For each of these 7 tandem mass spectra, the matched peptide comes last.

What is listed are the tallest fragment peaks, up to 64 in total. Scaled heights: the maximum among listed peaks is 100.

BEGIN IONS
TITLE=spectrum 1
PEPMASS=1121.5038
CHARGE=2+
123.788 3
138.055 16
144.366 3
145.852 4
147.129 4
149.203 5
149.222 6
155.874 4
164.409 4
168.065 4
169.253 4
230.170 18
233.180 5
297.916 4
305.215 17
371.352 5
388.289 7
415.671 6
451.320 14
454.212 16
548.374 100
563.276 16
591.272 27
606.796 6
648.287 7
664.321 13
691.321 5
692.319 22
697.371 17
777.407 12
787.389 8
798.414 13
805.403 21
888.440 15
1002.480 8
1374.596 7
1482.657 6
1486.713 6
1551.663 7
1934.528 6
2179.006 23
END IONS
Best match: [+304.2071]-C[+45.9877]HTIM[+15.9949]NC[+45.9877]TQTC[+45.9877]PK[+304.2071]
P(correct): 0.90
Marked peaks: 451.320 y1; 548.374 y2; 697.371 y3; 798.414 y4; 454.212 b1; 591.272 b2; 692.319 b3; 805.403 b4; 787.389 b4-H2O; 888.440 b5-CH4SO; 1002.480 b6-CH4SO; 563.276 a2; 664.321 a3; 777.407 a4; 305.215 whole tag

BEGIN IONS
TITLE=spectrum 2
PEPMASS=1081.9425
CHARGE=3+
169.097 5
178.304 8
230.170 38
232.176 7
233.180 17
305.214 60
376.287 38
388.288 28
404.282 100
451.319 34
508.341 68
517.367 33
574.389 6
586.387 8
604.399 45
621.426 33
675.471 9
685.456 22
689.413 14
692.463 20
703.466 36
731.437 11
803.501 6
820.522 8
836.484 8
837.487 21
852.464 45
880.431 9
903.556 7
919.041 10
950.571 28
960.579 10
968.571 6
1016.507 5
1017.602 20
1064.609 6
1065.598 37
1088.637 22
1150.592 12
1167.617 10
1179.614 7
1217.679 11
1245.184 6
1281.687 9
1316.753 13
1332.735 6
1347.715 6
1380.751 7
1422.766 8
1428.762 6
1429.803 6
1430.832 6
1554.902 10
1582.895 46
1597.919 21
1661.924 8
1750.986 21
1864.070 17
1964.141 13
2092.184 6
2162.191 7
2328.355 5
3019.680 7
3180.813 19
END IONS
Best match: [+304.2071]-VLSVC[+45.9877]PSNK[+304.2071]PAIVEAGGM[+15.9949]QALGK[+304.2071]
P(correct): 0.90
Marked peaks: 451.319 y1; 508.341 y2; 621.426 y3; 692.463 y4; 820.522 y5; 1281.687 y10; 1380.751 y11; 1661.924 y14; 404.282 b1; 517.367 b2; 604.399 b3; 703.466 b4; 852.464 b5; 1150.592 b8; 1582.895 b9; 1750.986 b11; 1864.070 b12; 2092.184 b14; 803.501 y5-NH3; 903.556 y6-CH4SO; 960.579 y7-CH4SO; 1017.602 y8-CH4SO; 1088.637 y9-CH4SO; 1217.679 y10-CH4SO; 1316.753 y11-CH4SO; 1597.919 y14-CH4SO; 2328.355 y18-CH4SO; 586.387 b3-H2O; 685.456 b4-H2O; 376.287 a1; 675.471 a4; 1554.902 a9; 169.097 internal-PA; 731.437 internal-PSNK[+304.2071]; 305.214 whole tag

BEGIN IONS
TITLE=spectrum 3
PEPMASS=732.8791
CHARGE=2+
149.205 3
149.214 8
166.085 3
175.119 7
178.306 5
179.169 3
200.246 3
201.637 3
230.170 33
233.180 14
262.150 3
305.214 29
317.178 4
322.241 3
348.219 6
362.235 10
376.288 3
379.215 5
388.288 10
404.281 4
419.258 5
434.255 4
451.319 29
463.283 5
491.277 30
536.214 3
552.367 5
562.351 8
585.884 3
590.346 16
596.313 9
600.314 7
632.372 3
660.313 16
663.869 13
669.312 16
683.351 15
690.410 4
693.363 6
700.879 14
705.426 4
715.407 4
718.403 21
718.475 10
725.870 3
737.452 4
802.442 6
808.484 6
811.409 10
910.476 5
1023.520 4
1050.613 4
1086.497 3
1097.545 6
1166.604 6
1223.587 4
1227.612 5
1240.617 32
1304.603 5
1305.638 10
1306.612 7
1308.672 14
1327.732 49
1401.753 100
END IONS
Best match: [+304.2071]-GEVQM[+15.9949]C[+45.9877]K[+304.2071]
P(correct): 0.90
Marked peaks: 451.319 y1; 600.314 y2; 362.235 b1; 491.277 b2; 590.346 b3; 718.403 b4; 683.351 y3-CH4SO; 811.409 y4-CH4SO; 910.476 y5-CH4SO; 1086.497 y6-NH3; 463.283 a2; 562.351 a3; 690.410 a4; 700.879 p-CH4SO(2+); 305.214 whole tag

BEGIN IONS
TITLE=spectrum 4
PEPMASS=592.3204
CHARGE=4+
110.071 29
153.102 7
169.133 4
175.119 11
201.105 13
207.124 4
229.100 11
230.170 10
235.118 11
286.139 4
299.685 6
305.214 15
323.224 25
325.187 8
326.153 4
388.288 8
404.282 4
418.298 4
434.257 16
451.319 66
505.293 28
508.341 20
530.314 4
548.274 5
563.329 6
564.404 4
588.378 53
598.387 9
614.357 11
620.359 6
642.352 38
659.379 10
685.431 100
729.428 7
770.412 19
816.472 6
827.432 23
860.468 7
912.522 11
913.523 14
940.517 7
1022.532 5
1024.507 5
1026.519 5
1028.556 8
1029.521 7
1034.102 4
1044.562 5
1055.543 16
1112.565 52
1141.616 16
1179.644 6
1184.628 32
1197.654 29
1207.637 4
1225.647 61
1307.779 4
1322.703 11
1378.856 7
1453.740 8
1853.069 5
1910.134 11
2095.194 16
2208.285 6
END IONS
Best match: [TMTpro]-EAHQGLDGLPMPMPHK[TMTpro]
P(correct): 0.99
PTMs: a TMTpro tag on the N-terminus and a TMTpro tag on K16
Theoretical neutral mass: 2365.2532 Da
Intensity explained: 71%
Marked peaks: 451.319 y1; 588.378 y2; 685.431 y3; 816.472 y4; 913.523 y5; 1044.562 y6; 1141.616 y7; 434.257 b1; 505.293 b2; 642.352 b3; 770.412 b4; 827.432 b5; 940.517 b6; 1055.543 b7; 1112.565 b8; 1225.647 b9; 1322.703 b10; 1453.740 b11; 548.274 b8-NH3(2+); 1207.637 b9-H2O; 614.357 a3; 912.522 a6; 1197.654 a9; 201.105 internal-PM-CO; 207.124 internal-PH-CO; 229.100 internal-PM; 235.118 internal-PH; 286.139 internal-GLD; 326.153 internal-PMP; 110.071 imm H; 305.214 whole tag

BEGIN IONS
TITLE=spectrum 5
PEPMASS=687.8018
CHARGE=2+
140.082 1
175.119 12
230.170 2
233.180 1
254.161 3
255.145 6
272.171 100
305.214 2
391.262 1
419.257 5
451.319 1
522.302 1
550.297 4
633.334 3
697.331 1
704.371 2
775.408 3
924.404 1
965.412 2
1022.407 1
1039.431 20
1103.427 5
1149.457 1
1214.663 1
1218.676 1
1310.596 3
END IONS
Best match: [+304.2071]-NMM[+15.9949]AAC[+45.9877]DPR
P(correct): 0.90
Marked peaks: 175.119 y1; 272.171 y2; 419.257 b1; 550.297 b2; 697.331 b3; 1103.427 b7; 254.161 y2-H2O; 255.145 y2-NH3; 633.334 b3-CH4SO; 704.371 b4-CH4SO; 775.408 b5-CH4SO; 924.404 b6-CH4SO; 1039.431 b7-CH4SO; 391.262 a1; 522.302 a2; 305.214 whole tag

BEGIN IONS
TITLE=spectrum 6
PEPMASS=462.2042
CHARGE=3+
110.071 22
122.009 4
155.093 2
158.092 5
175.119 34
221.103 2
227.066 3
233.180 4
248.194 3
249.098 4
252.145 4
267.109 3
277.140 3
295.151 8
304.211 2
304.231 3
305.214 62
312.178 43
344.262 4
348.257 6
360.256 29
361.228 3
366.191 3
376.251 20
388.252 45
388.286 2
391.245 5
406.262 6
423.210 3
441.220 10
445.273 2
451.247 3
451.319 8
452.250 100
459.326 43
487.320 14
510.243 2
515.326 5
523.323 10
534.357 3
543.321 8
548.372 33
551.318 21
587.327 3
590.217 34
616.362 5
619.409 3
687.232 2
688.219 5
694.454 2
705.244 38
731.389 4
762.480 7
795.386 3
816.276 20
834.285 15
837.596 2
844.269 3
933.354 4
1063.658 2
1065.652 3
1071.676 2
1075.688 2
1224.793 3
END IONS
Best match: [+304.2071]-M[+15.9949]VEDC[+45.9877]EHR
P(correct): 0.90
Marked peaks: 175.119 y1; 312.178 y2; 441.220 y3; 590.217 y4; 705.244 y5; 834.285 y6; 933.354 y7; 452.250 b1; 551.318 b2; 795.386 b4; 158.092 y1-NH3; 295.151 y2-NH3; 423.210 y3-H2O; 687.232 y5-H2O; 688.219 y5-NH3; 816.276 y6-H2O; 487.320 b2-CH4SO; 616.362 b3-CH4SO; 731.389 b4-CH4SO; 523.323 a2; 249.098 internal-EH-H2O; 267.109 internal-EH; 110.071 imm H; 305.214 whole tag

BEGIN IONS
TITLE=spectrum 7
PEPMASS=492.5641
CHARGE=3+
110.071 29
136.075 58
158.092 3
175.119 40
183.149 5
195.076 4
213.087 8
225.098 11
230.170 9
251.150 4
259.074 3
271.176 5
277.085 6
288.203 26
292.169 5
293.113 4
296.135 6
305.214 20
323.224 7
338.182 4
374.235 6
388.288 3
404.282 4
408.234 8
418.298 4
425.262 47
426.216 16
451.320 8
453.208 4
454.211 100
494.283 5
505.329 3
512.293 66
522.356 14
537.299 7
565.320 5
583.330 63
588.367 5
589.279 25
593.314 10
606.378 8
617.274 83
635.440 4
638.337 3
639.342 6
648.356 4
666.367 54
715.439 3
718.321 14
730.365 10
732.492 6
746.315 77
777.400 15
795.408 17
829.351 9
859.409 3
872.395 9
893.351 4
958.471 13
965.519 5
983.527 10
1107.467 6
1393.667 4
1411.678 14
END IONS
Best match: [+304.2071]-C[+45.9877]YEM[+15.9949]ASHLR
P(correct): 0.90
Marked peaks: 175.119 y1; 288.203 y2; 425.262 y3; 512.293 y4; 583.330 y5; 292.169 y5(2+); 730.365 y6; 859.409 y7; 454.211 b1; 617.274 b2; 746.315 b3; 893.351 b4; 158.092 y1-NH3; 271.176 y2-NH3; 408.234 y3-NH3; 494.283 y4-H2O; 565.320 y5-H2O; 666.367 y6-CH4SO; 795.408 y7-CH4SO; 958.471 y8-CH4SO; 829.351 b4-CH4SO; 426.216 a1; 589.279 a2; 718.321 a3; 225.098 internal-SH; 251.150 internal-HL; 259.074 internal-EM[+15.9949]-H2O; 277.085 internal-EM[+15.9949]; 293.113 internal-YE; 296.135 internal-ASH; 338.182 internal-SHL; 110.071 imm H; 136.075 imm Y; 305.214 whole tag

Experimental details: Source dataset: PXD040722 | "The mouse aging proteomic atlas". Sample organism: Mus musculus. The proteins underwent trypsin digestion. Acquisition was done on Orbitrap Fusion Lumos.